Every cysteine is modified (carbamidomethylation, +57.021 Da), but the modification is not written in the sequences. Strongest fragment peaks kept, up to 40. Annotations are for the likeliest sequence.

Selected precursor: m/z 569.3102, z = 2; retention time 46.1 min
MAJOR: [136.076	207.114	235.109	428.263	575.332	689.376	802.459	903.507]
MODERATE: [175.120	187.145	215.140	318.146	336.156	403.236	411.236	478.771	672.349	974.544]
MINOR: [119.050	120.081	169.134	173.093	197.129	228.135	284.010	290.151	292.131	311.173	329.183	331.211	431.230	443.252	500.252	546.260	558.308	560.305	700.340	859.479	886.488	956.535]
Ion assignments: 175.12 -> y1 +R, 331.21 -> y3 +GV, 428.26 -> y4 +P, 575.33 -> y5 +F, 689.38 -> y6 +N, 802.46 -> y7 +L, 903.51 -> y8 +T, 974.54 -> y9 +A, 235.11 -> b2 +YA, 336.16 -> b3 +T, 411.24 -> y4-NH3, 558.31 -> y5-NH3, 672.35 -> y6-NH3, 886.49 -> y8-NH3, 443.25 -> y8-H2O²⁺, 956.54 -> y9-H2O, 478.77 -> y9-H2O²⁺, 318.15 -> b3-H2O, 431.23 -> b4-H2O, 546.26 -> b5-NH3, 207.11 -> a2, 560.31 -> prec-H2O²⁺, 173.09 -> internal AT, 187.15 -> internal TL-CO, 197.13 -> internal TL-H2O, 215.14 -> internal TL, 228.14 -> internal LN, 311.17 -> internal TLN-H2O, 329.18 -> internal TLN, 120.08 -> imm. F, 136.08 -> imm. Y
Candidates:
- YATLNFPGVR - 0.99
Modifications: none; Formula: C53H80N14O14; Backbone bonds with an ion: 8 of 9; From protein: Sialic acid-binding Ig-like lectin 10 (SIGLEC10, Q96LC7); Taxon: Homo sapiens; Precursor neutral mass: 1136.606 Da; Stretches of unproven order: G8-V9

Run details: Organism: Homo sapiens. The fragmentation method was HCD.